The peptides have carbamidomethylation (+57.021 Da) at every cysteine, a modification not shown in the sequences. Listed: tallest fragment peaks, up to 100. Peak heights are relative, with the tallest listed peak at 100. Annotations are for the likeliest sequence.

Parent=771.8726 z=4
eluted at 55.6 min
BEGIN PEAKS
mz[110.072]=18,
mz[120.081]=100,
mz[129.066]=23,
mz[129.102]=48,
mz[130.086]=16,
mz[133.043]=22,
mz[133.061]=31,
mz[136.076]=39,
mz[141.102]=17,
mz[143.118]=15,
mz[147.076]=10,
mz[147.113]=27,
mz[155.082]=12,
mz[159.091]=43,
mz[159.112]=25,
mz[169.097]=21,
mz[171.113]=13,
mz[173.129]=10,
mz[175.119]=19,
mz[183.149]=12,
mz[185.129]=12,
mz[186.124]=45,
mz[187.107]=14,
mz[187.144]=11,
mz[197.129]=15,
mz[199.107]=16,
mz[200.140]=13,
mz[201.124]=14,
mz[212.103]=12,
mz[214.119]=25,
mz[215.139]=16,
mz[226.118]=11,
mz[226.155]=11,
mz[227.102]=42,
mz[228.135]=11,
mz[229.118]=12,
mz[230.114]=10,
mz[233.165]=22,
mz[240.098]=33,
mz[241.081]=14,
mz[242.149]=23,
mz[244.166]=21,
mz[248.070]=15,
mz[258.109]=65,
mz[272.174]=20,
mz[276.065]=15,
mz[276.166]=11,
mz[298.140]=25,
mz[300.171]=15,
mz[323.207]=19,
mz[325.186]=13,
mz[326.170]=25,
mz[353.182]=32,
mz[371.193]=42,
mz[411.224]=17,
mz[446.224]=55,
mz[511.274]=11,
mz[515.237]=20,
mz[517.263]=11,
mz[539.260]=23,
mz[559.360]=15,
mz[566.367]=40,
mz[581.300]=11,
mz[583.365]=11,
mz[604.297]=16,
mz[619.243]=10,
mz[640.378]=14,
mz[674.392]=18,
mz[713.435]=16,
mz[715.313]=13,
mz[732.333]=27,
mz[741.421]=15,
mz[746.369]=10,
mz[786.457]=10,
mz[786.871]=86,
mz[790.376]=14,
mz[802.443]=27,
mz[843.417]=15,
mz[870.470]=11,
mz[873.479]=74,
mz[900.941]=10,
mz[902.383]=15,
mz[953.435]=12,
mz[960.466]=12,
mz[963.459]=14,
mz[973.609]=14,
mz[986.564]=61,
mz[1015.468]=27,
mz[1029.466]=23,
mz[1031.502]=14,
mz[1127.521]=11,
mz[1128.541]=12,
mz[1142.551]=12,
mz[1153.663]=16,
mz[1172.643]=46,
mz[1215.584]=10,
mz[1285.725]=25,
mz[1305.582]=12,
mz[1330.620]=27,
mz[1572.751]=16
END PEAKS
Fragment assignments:
y14++ 786.871
y4 446.224
y1-H2O 129.102
immonium W 159.091
int(ELQ) 371.193
immonium Y 136.076
int(ELQ-H2O) 353.182
b6 732.333
y1 147.113
int(PAE) 298.140
b9 1029.466
a1 133.043
b9++ 515.237
immonium H 110.072
int(LPAE) 411.224
y6 604.297
y1-NH3 130.086
y14 1572.751
b2 248.070
y15++ 843.417
y7 790.376
y17-NH3++ 963.459
b6-NH3 715.313
y20++ 1128.541
b10 1142.551
y8 953.435
y11 1305.582
y5 517.263
b5 619.243
Likeliest peptide: CSENKLPAELQELPGLSHQYWSAPSDK [0.99]
Chemical formula: C135H206N36O45S | Monoisotopic mass: 3083.4658 Da | Mass error: -1.5 ppm | Cleavages seen: 15 of 26 | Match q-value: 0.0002 | Source protein: DNA repair nuclease/redox regulator APEX1 (APEX1, P27695) | Observed mass: 3083.461 Da | Order taken from the database: C1-S2, E3-K5, A8-E9, Q11-E12, P14-L16, S17-Q19, P24-D26

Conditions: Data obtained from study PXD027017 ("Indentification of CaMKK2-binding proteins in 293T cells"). The sample was obtained from Homo sapiens. Conditions of this sample: strain: HEK293T; material: cells; genotype: overexpression of Flag-CaMKK2; treatment: pull-down with bait Flag-CaMKK2; extract: anti-Flag immunoprecipitate. The protease here was trypsin. Tandem mass spectra were obtained on Q Exactive by means of HCD fragmentation.